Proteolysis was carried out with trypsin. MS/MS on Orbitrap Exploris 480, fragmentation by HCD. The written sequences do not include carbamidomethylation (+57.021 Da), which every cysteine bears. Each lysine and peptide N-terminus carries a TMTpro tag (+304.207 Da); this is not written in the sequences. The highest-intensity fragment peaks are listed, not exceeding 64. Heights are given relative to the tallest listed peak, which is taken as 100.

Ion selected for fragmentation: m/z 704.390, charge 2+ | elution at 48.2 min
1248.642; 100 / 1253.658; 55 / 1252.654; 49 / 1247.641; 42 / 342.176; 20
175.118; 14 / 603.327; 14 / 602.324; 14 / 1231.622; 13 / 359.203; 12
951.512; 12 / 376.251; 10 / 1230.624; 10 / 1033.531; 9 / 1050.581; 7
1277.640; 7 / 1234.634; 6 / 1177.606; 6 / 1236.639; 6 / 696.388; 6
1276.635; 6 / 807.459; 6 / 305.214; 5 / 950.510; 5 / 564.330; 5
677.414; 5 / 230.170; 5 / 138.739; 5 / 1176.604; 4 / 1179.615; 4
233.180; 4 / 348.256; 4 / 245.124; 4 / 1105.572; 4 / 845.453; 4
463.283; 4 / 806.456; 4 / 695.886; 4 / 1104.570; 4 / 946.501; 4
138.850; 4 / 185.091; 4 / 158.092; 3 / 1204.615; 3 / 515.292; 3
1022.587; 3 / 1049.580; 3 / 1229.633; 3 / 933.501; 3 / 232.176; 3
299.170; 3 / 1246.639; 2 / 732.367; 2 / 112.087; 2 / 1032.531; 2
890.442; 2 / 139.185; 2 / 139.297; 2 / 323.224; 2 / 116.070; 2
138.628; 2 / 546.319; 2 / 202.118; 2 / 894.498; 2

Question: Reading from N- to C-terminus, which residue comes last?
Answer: R = arginine.

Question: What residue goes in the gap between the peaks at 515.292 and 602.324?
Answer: For a gap of 87.032, the match is serine (S), with residue mass 87.032.

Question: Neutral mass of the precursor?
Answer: In daltons, 1406.765, from (m/z − 1.00728) × 2.

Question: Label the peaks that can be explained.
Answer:
y1 +R	175.118
y3 +PS	359.203
y5 +GV	515.292
y6 +S	602.324
y10	1032.531
b1 +A	376.251
b2 +S	463.283
b3 +T	564.330
b4 +L	677.414
b5 +E	806.456
b7 +SG	950.510
b8 +V	1049.580
y1-NH3	158.092
y2-NH3	245.124
y3-NH3	342.176
b3-H2O	546.319
a1	348.256
imm. R-NH3	112.087
cleaved tag	305.214

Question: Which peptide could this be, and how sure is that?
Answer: ASTLESGVPSR
Certainty: 0.99
Other candidates: none close

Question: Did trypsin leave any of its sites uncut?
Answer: Zero.